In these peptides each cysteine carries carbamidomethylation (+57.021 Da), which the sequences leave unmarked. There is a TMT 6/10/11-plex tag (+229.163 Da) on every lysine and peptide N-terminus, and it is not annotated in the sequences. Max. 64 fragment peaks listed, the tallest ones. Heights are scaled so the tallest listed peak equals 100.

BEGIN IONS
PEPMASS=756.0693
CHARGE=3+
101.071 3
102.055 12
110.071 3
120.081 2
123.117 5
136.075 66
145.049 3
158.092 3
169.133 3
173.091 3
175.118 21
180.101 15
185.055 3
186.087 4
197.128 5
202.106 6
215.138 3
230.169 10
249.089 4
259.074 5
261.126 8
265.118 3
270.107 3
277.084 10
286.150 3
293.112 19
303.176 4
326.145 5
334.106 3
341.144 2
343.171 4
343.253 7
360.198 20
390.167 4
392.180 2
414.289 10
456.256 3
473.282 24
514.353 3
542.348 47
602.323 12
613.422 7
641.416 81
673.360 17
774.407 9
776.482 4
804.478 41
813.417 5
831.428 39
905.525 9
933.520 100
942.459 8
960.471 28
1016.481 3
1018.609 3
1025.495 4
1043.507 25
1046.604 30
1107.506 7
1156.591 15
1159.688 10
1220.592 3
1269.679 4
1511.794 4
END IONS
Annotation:
| m/z | ion |
|---|---|
| 175.118 | y1 |
| 303.176 | y2 |
| 360.198 | y3 |
| 473.282 | y4 |
| 602.323 | y5 |
| 673.360 | y6 |
| 774.407 | y7 |
| 831.428 | y8 |
| 960.471 | y9 |
| 1107.506 | y10 |
| 1220.592 | y11 |
| 343.253 | b1 |
| 414.289 | b2 |
| 542.348 | b3 |
| 641.416 | b4 |
| 804.478 | b5 |
| 933.520 | b6 |
| 1046.604 | b7 |
| 1159.688 | b8 |
| 158.092 | y1-NH3 |
| 286.150 | y2-NH3 |
| 343.171 | y3-NH3 |
| 456.256 | y4-NH3 |
| 813.417 | y8-H2O |
| 942.459 | y9-H2O |
| 1043.507 | y10-CH4SO |
| 1156.591 | y11-CH4SO |
| 1269.679 | y12-CH4SO |
| 514.353 | a3 |
| 613.422 | a4 |
| 776.482 | a5 |
| 905.525 | a6 |
| 1018.609 | a7 |
| 173.091 | int. TA |
| 186.087 | int. GQ |
| 249.089 | int. M(+15.99)E-CO |
| 259.074 | int. M(+15.99)E-H2O |
| 261.126 | int. LM(+15.99) |
| 265.118 | int. YE-CO |
| 277.084 | int. M(+15.99)E |
| 293.112 | int. YE |
| 334.106 | int. M(+15.99)EG |
| 390.167 | int. LM(+15.99)E |
| 392.180 | int. VYE |
| 101.071 | imm Q |
| 102.055 | imm E |
| 136.075 | imm Y |
| 230.169 | intact tag |
Putative peptide: LAQVYEILM(+15.99)EGTAEIGQR
Certainty: high, 99%
Modified residues: oxidation on M9; Theoretical neutral mass: 2265.1878 Da; Mass error: -0.8 ppm; Explained intensity: 92%; Bonds covered: 17 of 17; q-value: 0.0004; Protein match: VWFC domain-containing protein (NEMVEDRAFT_v1g244261, A7SC95); Organism: Nematostella vectensis; Observed mass: 2265.186 Da; Order taken from the database: none

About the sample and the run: Taxon: Nematostella vectensis. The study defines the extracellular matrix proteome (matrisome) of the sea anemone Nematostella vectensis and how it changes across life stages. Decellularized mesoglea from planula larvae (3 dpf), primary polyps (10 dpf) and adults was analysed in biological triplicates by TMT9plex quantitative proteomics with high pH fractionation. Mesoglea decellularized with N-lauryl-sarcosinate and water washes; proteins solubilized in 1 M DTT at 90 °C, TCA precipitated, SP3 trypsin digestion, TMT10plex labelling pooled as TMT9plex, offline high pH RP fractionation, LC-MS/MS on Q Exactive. Sample details: material: decellularized mesoglea (extracellular matrix). Proteolytic enzyme: trypsin. MS/MS acquired on Q Exactive.